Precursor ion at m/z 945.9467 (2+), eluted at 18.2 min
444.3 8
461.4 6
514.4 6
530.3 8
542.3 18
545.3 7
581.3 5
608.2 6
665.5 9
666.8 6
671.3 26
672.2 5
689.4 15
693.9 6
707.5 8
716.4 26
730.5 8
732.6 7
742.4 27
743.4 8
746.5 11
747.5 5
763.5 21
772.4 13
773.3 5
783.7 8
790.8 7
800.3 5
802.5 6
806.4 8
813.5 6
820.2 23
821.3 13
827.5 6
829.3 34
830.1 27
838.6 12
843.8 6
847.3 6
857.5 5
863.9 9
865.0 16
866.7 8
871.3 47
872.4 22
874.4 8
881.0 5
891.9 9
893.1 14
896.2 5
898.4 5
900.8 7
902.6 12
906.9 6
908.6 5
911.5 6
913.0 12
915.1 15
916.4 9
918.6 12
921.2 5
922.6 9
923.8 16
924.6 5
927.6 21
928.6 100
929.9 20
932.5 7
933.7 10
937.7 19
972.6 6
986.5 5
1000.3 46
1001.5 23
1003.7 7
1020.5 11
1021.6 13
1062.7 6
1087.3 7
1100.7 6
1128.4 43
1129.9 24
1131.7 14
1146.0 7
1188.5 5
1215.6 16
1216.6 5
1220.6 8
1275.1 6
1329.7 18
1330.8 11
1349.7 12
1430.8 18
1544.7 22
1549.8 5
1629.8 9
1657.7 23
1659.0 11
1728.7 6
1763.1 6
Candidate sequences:
1. (cam)-RQAEEAEEQSNTNLSK - 65%
2. RQAE(cam)EAEEQSNTNLSK - 5%
The doubt is over which residue is modified.
Fragment ions, taking the likeliest candidate: [(444.3, "y4-NH3"), (461.4, "y4"), (514.4, "a4"), (542.3, "b4"), (545.3, "y5-NH3"), (665.5, "b11++"), (671.3, "b5"), (672.2, "b5 isotope"), (742.4, "b6"), (743.4, "b6 isotope"), (763.5, "y7"), (829.3, "b14++"), (871.3, "b7"), (872.4, "b7 isotope"), (874.4, "y8-NH3"), (1000.3, "b8"), (1020.5, "y9"), (1128.4, "b9"), (1215.6, "b10"), (1216.6, "b10 isotope"), (1220.6, "y11"), (1329.7, "b11"), (1330.8, "b11 isotope"), (1349.7, "y12"), (1430.8, "b12"), (1544.7, "b13"), (1549.8, "y14"), (1629.8, "a14"), (1657.7, "b14")]

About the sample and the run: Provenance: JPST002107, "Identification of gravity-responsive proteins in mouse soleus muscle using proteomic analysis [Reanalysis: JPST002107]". Biological source: Mus musculus. Proteins were cut into peptides with trypsin. Mass spectrometer: LTQ Orbitrap Elite. Fragmentation method: CID. MS2 resolution: low (0.5 m/z tolerance).